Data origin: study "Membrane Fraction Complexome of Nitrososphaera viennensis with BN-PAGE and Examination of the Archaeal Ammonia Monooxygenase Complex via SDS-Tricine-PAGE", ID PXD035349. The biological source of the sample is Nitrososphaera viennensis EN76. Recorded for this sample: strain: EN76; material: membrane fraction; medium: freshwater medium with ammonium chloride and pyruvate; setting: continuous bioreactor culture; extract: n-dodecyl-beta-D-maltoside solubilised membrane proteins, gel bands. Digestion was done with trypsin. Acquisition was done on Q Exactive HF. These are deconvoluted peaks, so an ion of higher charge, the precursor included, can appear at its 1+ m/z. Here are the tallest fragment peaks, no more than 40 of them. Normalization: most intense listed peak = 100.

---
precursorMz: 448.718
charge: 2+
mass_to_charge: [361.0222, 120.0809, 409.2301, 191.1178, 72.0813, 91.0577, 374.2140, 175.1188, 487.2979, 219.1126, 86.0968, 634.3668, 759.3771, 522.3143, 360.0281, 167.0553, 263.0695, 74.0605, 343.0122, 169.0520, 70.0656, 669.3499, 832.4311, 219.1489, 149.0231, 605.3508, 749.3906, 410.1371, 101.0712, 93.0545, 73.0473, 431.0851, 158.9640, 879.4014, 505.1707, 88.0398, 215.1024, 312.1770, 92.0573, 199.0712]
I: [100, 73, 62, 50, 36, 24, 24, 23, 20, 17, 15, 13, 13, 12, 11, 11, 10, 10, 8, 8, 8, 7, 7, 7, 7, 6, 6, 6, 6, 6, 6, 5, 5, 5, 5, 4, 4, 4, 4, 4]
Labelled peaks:
y1 +R 175.1188
y3 +AQ 374.2140
y4 +I 487.2979
y5 +F 634.3668
y6 +D 749.3906
b2 +M[Oxidation]D 263.0695
b3 +F 410.1371
b2-CH4SO 199.0712
imm(L/I) 86.0968
imm(D) 88.0398
imm(Q) 101.0712
imm(F) 120.0809
Top hit: M[Oxidation]DFIAQR
Confidence: 99%
Mods: oxidation on M1
Formula: C38H61N11O12S
Calculated monoisotopic mass: 895.4222 Da
Intensity explained: 31%
Source protein: Copper resistance protein CopC/CopD (NVIE_014300, A0A060HK45)
Residues: 557-563
Organism: Nitrososphaera viennensis
Neutral mass: 895.421 Da
Residues whose order the peaks leave open: A5-Q6